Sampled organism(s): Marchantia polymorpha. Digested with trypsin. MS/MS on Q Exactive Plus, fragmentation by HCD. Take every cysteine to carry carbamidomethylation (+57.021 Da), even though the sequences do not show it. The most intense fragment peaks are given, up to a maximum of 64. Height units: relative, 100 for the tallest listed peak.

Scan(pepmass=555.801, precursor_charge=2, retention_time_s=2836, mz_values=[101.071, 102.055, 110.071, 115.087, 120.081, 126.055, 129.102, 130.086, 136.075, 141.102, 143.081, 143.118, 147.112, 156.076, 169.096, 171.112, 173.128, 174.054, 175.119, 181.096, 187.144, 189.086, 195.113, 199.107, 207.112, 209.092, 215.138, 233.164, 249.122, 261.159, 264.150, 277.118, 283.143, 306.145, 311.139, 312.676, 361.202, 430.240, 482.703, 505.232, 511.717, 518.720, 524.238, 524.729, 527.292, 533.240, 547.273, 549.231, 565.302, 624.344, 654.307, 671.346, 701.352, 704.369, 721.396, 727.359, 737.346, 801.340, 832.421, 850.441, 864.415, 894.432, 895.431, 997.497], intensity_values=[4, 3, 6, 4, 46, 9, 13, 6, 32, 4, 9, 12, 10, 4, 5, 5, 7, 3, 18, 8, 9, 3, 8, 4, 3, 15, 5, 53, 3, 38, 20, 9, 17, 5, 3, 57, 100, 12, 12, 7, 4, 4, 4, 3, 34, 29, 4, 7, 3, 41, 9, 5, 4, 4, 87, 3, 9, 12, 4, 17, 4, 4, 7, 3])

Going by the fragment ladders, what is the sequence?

From precursor m/z 555.801 and charge 2+, the neutral mass comes to 1109.587 Da.

y ions in order from the C-terminus, measured from water plus a proton (19.018):
y1 175.119: +156.101 = R
y ion 430.240: +255.121 = a gap, not read here
y ion 527.292: +97.052 = P
y ion 624.344: +97.052 = P
y ion 721.396: +97.052 = P
y ion 850.441: +129.045 = E
y ion 997.497: +147.056 = F
Gap from the last y ion to MH+: 113.10 = L/I

From these steps alone: LFEPPP<255.121>R. L is written for L/I.

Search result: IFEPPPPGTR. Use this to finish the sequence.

PGT accounts for the 255.121 gap (calc. 255.122).
Its calculated mass is 1109.587 Da, and the precursor gives 1109.587.

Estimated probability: 0.99
Fragment matches:
m/z 102.055: imm E
m/z 120.081: imm F
m/z 175.119: y1
m/z 195.113: PP internal
m/z 233.164: a2
m/z 249.122: FE-CO internal
m/z 261.159: b2
m/z 264.150: y5^2
m/z 277.118: FE internal
m/z 312.676: y6^2
m/z 361.202: y7^2
m/z 430.240: y4
m/z 527.292: y5
m/z 624.344: y6
m/z 704.369: y7-NH3
m/z 721.396: y7
m/z 832.421: y8-H2O
m/z 850.441: y8
m/z 997.497: y9